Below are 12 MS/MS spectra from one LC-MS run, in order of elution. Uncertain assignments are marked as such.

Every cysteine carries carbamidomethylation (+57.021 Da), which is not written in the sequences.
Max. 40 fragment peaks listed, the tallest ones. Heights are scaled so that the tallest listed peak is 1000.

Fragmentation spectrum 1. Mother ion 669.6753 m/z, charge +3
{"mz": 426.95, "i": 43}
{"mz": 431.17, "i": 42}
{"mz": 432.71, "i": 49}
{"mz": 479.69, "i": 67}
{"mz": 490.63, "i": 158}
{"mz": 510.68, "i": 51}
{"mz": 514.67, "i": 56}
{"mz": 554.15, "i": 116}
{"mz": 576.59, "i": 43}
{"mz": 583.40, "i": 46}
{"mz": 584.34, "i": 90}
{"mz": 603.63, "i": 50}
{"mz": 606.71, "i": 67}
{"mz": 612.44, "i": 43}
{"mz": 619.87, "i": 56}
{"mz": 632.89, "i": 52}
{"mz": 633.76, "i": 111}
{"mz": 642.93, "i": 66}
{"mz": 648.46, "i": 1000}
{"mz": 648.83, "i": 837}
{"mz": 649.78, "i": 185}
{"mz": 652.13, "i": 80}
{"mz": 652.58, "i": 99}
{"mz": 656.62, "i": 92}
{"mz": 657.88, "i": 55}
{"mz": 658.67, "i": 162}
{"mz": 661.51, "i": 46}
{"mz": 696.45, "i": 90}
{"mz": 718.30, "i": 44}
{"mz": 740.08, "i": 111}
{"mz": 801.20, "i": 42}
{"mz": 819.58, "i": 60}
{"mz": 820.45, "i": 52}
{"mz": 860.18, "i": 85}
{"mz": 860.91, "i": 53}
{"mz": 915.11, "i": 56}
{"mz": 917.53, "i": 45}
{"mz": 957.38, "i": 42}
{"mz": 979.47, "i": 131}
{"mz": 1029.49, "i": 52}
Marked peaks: y(6)+ = 718.30; y(7)+ = 819.58; y(8)+ = 979.47; y(8)++ = 490.63; y(10)++ = 554.15; y(12)++ = 656.62; b(5)+ = 583.40; b(6)+ = 696.45; b(16)++ = 860.18
Proposed sequence: LRDVVIGM(+15.99)GACTDSKVNR
Estimated probability: 99%
Alternatives: none
Formula: C81H143N27O28S2
Monoisotopic mass: 2006.0037 Da
Cleavages seen: 7 of 17

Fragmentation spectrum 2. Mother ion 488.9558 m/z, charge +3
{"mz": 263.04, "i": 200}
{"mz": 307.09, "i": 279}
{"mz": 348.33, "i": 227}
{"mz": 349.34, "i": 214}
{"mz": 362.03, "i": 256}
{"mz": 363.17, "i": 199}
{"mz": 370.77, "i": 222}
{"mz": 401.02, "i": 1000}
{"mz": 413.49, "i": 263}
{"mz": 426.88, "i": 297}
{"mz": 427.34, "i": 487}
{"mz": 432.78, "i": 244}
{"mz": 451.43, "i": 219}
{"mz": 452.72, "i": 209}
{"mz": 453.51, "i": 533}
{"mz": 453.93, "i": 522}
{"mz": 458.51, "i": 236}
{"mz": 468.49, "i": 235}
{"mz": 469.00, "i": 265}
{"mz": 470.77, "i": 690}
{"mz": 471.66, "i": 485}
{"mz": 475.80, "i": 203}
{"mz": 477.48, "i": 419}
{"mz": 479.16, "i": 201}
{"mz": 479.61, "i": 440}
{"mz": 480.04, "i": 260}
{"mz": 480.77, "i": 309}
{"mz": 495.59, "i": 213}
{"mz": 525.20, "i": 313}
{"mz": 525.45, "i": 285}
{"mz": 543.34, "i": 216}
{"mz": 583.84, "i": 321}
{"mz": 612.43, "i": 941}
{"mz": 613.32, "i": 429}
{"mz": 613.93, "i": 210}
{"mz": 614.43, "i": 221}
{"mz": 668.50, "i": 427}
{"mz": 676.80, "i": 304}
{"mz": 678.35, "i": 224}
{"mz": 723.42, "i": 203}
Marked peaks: y(4)+ = 468.49; y(5)+ = 525.20; y(7)++ = 370.77; y(11)++ = 583.84; y(13)++ = 676.80; b(9)++ = 470.77; b(6)++ or y(6)++ = 307.09; y(8)++ or b(8)++ = 427.34; y(4)-NH3+ or y(13)+++ = 451.43; y(6)+ or b(6)+ = 612.43
Proposed sequence: LGKELALQSGLAHK
Estimated probability: 99%
Alternatives: none
Formula: C65H113N19O19
Monoisotopic mass: 1463.8460 Da
Cleavages seen: 5 of 13

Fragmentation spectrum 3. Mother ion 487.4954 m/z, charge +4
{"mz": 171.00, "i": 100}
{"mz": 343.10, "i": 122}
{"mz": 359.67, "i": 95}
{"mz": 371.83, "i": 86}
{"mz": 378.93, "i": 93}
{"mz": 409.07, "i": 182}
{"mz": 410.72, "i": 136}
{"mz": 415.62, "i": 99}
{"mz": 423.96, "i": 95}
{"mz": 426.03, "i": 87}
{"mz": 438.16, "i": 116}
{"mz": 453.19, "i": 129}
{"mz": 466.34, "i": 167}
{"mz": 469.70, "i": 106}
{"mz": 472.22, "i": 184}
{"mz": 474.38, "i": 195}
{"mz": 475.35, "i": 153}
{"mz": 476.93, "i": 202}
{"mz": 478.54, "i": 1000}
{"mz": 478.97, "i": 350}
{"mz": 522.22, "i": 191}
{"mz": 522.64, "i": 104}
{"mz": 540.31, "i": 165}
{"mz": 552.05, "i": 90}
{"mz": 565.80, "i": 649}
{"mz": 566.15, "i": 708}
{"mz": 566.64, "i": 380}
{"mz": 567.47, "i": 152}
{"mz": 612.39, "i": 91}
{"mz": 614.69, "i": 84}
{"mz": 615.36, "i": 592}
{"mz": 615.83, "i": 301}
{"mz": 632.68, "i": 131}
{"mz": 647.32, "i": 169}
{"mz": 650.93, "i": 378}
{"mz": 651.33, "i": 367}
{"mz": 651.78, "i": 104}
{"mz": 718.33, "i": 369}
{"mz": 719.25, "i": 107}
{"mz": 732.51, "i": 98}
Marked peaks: y(5)+ = 647.32; y(6)+ = 718.33; y(6)++ = 359.67; y(12)+++ = 478.54; b(10)++ = 615.36; b(11)++ = 650.93; y(6)+ iso1 = 719.25
Proposed sequence: QTREEVAMQRAELEEK
Estimated probability: 80%
Alternatives: another sequence or form (prob. 20%)

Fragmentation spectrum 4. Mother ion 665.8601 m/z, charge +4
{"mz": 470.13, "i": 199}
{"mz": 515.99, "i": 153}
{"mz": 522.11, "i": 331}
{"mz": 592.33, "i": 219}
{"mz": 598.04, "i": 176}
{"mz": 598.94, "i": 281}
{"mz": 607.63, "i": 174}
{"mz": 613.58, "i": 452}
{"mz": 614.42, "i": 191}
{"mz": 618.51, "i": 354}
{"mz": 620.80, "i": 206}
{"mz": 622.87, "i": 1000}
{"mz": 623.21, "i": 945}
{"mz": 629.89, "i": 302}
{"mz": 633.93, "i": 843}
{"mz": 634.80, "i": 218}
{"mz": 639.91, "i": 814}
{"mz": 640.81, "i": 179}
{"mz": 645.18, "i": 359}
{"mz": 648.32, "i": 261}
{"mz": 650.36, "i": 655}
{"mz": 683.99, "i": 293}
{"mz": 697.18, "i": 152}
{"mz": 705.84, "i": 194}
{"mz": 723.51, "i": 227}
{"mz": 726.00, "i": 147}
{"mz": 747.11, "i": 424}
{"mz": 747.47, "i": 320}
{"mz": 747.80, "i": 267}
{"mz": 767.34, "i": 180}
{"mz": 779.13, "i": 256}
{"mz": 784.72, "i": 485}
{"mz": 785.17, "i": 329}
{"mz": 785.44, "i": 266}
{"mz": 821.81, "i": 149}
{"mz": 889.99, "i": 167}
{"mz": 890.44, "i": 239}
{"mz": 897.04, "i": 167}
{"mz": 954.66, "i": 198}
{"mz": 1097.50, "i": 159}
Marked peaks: y(13)+++ = 522.11; y(19)+++ = 747.11; y(20)+++ = 784.72; b(10)+ = 1097.50; b(11)++ = 598.04; b(12)++ = 648.32
Proposed sequence: TAHIALM(+15.99)DIDPTRLEESHIVVRK
Estimated probability: 90%
Alternatives: none
Formula: C115H194N34O36S
Monoisotopic mass: 2659.4116 Da
Cleavages seen: 5 of 22

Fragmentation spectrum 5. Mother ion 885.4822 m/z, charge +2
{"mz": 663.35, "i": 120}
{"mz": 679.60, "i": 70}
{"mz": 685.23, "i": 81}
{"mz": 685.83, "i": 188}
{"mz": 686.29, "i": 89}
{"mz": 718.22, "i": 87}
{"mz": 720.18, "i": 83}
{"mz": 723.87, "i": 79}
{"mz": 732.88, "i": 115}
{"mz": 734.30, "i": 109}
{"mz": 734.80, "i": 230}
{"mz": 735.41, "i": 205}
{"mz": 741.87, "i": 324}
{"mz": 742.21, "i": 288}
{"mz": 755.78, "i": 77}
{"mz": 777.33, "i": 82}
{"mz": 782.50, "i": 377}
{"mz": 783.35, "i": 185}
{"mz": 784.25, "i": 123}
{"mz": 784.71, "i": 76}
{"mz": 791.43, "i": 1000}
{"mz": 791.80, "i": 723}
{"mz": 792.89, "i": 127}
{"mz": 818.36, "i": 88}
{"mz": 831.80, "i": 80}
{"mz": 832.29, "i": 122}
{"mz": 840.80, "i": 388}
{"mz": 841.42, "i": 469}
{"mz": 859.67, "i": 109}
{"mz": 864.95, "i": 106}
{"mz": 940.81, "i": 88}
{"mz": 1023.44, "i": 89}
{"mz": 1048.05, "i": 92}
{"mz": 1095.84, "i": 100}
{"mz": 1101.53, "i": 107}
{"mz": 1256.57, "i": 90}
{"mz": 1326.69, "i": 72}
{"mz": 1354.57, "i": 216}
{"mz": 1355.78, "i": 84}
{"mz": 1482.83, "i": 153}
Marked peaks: y(11)+ = 1101.53; b(14)+ = 1354.57; b(15)+ = 1482.83; b(15)++ = 741.87; b(16)++ = 791.43; b(17)++ = 841.42; a(14)+ = 1326.69
Proposed sequence: IVAGQTVSFAGHSVQVVA
Estimated probability: 90%
Alternatives: none
Formula: C79H128N22O24
Monoisotopic mass: 1768.9472 Da
Cleavages seen: 5 of 17

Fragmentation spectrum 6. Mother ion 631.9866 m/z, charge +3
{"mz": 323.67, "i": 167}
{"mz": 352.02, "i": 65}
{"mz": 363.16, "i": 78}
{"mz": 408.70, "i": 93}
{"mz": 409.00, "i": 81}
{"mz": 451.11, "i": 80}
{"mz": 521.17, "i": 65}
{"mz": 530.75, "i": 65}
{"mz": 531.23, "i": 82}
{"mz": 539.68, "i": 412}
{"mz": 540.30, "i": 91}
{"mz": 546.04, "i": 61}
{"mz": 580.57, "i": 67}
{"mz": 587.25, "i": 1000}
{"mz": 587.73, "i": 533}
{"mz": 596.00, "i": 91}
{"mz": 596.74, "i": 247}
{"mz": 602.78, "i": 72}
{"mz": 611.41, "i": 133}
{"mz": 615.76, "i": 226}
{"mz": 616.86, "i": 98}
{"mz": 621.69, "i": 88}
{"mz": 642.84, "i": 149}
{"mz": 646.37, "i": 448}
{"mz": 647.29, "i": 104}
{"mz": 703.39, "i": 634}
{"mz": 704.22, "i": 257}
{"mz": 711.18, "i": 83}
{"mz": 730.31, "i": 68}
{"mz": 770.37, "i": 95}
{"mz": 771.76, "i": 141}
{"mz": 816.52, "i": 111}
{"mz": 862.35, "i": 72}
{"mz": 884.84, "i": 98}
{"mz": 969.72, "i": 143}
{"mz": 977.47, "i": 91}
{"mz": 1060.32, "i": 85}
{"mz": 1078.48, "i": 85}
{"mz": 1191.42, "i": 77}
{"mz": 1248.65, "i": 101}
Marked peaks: y(7)+ = 862.35; y(9)+ = 1078.48; y(9)++ = 539.68; y(10)++ = 596.74; b(7)+ = 816.52; b(7)++ = 409.00; y(6)-H2O+ = 730.31; y(9)-H2O++ = 530.75; b(6)+ or b(12)++ = 703.39
Proposed sequence: AQEINM(+15.99)LDTNMKTQLK
Estimated probability: 60%
Alternatives: another sequence or form (prob. 40%)

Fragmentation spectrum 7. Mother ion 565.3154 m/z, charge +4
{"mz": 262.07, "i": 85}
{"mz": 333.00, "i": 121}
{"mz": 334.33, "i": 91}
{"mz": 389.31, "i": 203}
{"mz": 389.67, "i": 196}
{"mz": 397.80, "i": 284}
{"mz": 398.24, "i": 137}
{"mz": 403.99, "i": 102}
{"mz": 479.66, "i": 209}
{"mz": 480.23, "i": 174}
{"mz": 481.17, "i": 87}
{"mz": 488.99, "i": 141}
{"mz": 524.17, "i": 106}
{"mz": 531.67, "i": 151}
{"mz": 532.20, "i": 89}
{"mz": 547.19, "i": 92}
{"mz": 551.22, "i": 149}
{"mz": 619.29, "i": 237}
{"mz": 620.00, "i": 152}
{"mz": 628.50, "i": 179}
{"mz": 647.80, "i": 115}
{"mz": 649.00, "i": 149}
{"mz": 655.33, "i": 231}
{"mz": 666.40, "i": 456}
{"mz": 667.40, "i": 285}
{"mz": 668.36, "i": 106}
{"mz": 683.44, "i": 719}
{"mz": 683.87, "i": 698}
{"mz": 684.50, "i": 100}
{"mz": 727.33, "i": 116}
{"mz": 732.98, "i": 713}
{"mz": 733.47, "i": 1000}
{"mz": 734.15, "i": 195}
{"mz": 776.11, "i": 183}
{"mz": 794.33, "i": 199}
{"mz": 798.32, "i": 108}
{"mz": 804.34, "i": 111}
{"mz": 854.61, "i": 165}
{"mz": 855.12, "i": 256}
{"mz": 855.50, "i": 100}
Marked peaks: y(2)+ = 262.07; y(3)+ = 333.00; y(4)+ = 480.23; y(5)+ = 551.22; y(6)+ = 666.40; y(7)+ = 794.33; y(7)++ = 397.80; b(11)++ = 619.29; b(12)++ = 655.33; b(13)++ = 683.44; b(14)++ = 732.98; b(16)++ = 854.61
Proposed sequence: LGIKLDKDQLIAGVQDAFADK
Estimated probability: 90%
Alternatives: none
Formula: C101H168N26O32
Monoisotopic mass: 2257.2318 Da
Cleavages seen: 9 of 20

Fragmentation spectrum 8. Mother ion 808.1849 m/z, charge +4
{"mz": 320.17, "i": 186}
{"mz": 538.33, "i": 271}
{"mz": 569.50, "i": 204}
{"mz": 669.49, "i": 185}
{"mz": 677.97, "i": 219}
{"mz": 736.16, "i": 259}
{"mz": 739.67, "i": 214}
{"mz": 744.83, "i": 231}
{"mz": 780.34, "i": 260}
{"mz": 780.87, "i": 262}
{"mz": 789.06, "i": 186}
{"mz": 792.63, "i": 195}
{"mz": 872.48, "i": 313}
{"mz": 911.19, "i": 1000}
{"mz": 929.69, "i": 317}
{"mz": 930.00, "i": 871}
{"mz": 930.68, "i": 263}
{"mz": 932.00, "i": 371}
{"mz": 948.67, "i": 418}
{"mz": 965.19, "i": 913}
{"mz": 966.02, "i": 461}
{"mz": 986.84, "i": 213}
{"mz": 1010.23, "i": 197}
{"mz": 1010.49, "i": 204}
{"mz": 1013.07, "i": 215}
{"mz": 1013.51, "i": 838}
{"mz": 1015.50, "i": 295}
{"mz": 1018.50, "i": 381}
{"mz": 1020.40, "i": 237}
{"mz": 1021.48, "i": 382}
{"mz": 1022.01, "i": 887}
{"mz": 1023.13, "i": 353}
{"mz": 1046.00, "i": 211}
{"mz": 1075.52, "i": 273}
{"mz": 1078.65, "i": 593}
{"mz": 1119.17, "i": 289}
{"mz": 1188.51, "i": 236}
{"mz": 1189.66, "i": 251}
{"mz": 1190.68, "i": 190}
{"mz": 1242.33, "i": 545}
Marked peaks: y(6)+ = 669.49; y(16)++ = 872.48; y(17)++ = 930.00; y(18)++ = 965.19; y(19)++ = 1022.01; y(25)+++ = 911.19; y(26)+++ = 948.67; y(27)+++ = 986.84; b(10)+ = 1075.52; b(11)+ = 1188.51; b(10)++ or y(15)-H2O+++ = 538.33
Proposed sequence: ANSNICTSQVLLANIASLYAVYHGPVGLKR
Estimated probability: 90%
Alternatives: none
Formula: C143H233N41O42S
Monoisotopic mass: 3228.7078 Da
Cleavages seen: 9 of 29

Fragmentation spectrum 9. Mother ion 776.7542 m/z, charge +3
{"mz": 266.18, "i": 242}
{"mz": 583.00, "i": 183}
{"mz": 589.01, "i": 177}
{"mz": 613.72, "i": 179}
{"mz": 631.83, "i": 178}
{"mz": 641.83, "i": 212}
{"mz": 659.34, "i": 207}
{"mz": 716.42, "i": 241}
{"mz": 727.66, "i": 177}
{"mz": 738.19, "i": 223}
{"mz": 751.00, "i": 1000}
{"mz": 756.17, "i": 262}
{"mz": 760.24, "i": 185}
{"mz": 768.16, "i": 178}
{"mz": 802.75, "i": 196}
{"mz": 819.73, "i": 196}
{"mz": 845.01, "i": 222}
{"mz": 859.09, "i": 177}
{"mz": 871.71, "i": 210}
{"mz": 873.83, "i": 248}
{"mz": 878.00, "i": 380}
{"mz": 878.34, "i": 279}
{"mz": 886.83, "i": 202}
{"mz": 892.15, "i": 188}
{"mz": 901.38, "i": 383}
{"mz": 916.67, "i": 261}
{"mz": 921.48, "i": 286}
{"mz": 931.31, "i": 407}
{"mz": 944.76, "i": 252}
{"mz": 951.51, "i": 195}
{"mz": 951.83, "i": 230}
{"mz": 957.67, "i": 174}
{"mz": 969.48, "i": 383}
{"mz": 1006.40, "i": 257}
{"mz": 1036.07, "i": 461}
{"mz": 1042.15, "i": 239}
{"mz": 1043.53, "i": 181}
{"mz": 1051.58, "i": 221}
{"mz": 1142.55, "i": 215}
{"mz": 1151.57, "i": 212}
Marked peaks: y(7)+ = 659.34; y(8)+ = 716.42; y(16)++ = 738.19; y(19)++ = 901.38; y(20)++ = 951.83; y(22)++ = 1051.58; b(11)+ = 1151.57; b(12)++ = 641.83; b(19)++ = 921.48; b(21)++ = 1006.40; b(22)++ = 1042.15
Proposed sequence: LIISTPDLNAIMGESGGATLGAVK
Estimated probability: 90%
Alternatives: none
Formula: C101H174N26O34S
Monoisotopic mass: 2327.2406 Da
Cleavages seen: 11 of 23

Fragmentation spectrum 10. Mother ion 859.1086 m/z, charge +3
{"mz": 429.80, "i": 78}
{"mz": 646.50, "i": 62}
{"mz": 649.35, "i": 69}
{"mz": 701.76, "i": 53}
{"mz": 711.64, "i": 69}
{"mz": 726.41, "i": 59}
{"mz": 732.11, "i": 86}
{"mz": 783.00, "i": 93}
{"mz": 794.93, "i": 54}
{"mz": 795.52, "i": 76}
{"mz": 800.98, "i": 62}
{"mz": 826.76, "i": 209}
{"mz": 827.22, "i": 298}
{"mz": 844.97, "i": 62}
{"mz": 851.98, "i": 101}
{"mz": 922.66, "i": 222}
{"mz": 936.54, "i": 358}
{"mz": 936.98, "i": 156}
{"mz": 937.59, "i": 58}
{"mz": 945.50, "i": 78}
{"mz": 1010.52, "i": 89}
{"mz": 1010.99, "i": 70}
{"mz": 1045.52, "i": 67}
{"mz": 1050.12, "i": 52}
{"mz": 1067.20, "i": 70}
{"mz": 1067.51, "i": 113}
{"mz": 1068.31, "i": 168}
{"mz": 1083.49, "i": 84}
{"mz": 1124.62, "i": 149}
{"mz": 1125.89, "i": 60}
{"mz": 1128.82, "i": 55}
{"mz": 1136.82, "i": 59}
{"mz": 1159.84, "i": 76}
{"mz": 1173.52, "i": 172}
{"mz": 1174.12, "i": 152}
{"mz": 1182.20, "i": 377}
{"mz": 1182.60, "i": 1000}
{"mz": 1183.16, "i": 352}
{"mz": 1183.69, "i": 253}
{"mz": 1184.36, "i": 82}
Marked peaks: y(19)++ = 1173.52
Proposed sequence: ETREWLGWGHAWVHETAVVRR
Estimated probability: 60%
Alternatives: another sequence or form (prob. 40%)

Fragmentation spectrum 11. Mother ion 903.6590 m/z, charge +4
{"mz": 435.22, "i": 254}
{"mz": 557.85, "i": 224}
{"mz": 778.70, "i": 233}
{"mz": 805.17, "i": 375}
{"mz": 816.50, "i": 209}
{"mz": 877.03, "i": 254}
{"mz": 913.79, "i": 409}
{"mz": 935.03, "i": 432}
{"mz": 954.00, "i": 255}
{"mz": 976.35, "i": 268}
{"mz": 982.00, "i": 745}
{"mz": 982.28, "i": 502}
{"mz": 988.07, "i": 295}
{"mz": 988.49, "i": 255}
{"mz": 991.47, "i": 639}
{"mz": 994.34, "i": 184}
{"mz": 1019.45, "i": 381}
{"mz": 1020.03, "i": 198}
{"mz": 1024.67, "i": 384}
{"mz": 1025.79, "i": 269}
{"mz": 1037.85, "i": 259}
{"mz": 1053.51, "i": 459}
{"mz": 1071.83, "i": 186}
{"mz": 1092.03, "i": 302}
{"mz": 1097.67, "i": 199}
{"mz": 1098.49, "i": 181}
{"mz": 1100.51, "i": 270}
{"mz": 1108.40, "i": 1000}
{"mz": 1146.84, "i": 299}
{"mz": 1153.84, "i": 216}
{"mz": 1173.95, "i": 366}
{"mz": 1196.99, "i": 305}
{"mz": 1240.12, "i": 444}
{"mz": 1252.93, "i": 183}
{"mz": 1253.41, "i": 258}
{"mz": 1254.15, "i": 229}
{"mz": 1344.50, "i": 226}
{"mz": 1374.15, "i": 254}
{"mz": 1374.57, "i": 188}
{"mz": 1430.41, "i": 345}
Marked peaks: y(3)+ = 435.22; y(8)+ = 994.34; y(20)++ = 1240.12; b(12)++ = 778.70; b(20)++ = 1253.41; b(22)++ = 1374.15; b(23)++ = 1430.41; b(24)+++ = 988.07; b(27)+++ = 1097.67; b(28)+++ = 1146.84; a(8)+ or y(8)-H2O+ = 976.35
Proposed sequence: HNPEFTMM(+15.99)ELYM(+15.99)AYADYHDLIELTESLFR
Estimated probability: 40%
Alternatives: HNPEFTM(+15.99)MELYM(+15.99)AYADYHDLIELTESLFR (prob. 35%); HNPEFTM(+15.99)M(+15.99)ELYMAYADYHDLIELTESLFR (prob. 10%)
Same sequence; the site is what is uncertain.

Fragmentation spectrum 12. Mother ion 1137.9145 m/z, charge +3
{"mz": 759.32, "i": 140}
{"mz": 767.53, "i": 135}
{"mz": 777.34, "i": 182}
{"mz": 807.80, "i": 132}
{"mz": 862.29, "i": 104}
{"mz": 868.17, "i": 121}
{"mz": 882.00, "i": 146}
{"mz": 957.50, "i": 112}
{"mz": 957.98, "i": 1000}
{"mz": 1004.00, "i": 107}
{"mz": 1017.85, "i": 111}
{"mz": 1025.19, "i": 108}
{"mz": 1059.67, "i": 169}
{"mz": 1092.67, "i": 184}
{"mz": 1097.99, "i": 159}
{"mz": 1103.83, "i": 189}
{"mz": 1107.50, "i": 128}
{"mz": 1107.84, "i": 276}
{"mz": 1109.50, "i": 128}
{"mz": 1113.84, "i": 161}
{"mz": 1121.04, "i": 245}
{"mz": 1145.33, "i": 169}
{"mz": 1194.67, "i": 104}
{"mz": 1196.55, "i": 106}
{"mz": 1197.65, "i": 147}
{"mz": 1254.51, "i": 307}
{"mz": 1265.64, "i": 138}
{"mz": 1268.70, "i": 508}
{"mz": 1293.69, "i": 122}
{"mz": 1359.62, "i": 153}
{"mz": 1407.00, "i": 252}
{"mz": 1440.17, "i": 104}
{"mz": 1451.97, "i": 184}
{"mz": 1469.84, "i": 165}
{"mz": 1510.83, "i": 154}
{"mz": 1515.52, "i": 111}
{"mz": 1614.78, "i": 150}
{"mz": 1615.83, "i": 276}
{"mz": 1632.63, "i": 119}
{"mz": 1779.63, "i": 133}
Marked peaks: y(8)+ = 862.29; y(21)++ = 1103.83; b(21)++ = 1109.50; y(29)-H2O++ = 1510.83; y(31)-H2O++ or b(15)-NH3+ = 1615.83
Proposed sequence: YPLDAAILFSDILTVPDAMGLGLYFEAGEGPR
Estimated probability: 60%
Alternatives: another sequence or form (prob. 40%)

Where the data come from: Organism(s): Escherichia coli. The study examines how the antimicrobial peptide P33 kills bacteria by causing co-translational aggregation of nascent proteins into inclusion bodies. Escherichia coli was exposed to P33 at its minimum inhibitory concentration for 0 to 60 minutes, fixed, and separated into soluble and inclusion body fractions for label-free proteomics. Sample conditions: material: cells. enzyme=trypsin. Acquired on LTQ Orbitrap Elite. Fragment m/z values are accurate only to about 0.5.